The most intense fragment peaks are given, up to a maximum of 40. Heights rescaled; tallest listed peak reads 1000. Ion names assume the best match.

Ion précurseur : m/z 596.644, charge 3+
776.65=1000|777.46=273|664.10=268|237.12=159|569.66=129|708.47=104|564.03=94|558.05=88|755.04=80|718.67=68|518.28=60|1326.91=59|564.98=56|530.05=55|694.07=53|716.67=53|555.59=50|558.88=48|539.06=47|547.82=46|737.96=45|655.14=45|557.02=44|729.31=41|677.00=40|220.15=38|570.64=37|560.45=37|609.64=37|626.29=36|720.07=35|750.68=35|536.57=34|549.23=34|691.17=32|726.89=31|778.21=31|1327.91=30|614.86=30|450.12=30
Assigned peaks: y11(2+) (664.10) | y13(2+) (776.65) | y14(3+) (564.03) | b2 (237.12) | y14-H2O(3+) or y14-NH3(3+) (558.05)
Sequence: VHPQPTPDQWDKALR (90%)
Modifications: none; Calculated mass: 1786.9115 Da; Cleavages seen: 3 of 14; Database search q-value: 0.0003; Measured neutral mass: 1786.910 Da; Order taken from the database: P3-Q4, P5-R15

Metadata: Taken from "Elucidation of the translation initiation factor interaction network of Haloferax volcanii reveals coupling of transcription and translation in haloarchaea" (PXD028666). Biological source: Haloferax volcanii. The sample: material: cytoplasmic extract, nickel affinity eluate; extract: His6-tag co-affinity isolation, tryptic digest. Enzyme: trypsin. Instrument: LTQ Orbitrap Velos; fragmentation: CID. The fragment scans are low resolution (about ±0.5 m/z).